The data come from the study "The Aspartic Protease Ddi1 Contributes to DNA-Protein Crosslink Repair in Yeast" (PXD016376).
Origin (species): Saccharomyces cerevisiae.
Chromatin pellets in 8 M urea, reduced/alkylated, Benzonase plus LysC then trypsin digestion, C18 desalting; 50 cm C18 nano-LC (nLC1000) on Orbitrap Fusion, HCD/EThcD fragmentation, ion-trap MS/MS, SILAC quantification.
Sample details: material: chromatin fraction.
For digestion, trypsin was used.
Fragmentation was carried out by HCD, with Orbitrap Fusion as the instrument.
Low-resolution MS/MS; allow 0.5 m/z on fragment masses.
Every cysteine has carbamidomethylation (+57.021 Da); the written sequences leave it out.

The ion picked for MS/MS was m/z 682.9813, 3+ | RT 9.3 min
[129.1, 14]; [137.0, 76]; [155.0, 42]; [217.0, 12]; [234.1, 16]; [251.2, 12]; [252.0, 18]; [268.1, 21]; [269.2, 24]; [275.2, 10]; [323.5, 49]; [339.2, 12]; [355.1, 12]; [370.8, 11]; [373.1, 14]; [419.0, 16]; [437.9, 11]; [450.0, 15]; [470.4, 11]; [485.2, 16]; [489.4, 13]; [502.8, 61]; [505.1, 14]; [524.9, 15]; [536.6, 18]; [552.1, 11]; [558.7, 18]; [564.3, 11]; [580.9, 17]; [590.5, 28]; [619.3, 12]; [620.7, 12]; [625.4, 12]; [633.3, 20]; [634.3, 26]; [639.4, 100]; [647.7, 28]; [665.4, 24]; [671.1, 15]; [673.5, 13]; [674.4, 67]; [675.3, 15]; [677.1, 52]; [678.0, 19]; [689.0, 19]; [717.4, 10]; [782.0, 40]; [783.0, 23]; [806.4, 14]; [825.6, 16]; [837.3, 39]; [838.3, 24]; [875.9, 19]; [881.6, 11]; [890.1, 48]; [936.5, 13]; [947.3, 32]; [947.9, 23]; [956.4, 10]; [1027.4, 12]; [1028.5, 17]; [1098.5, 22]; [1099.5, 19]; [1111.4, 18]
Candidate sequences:
  R[Label:13C(6)15N(4)]TR[Label:13C(6)15N(4)]PDNEDTGDVGESENK[Label:13C(6)15N(2)] (confidence 0.99)
PTMs: a heavy SILAC label on R1, a heavy SILAC label on R3 and a heavy SILAC label on K18
Formula: C60[13C]18H127N17[15N]10O36
Calculated mass: 2045.9244 Da
Share of listed intensity explained: 43%
Organism: Saccharomyces cerevisiae
Order not shown by the fragments: R1-T2, R3-D5, N6-D8, T9-D11
Identified fragments:
137.0 → y1-H2O
155.0 → y1
251.2 → b2-NH3 or y2-H2O
268.1 → b2
269.2 → y2
323.5 → b5²⁺
485.2 → y4
502.8 → b8²⁺
639.4 → b11²⁺
671.1 → y6
677.1 → p-H2O³⁺
689.0 → b12²⁺
717.4 → b13²⁺
782.0 → b14²⁺
825.6 → b15²⁺
890.1 → b16²⁺
947.3 → b17²⁺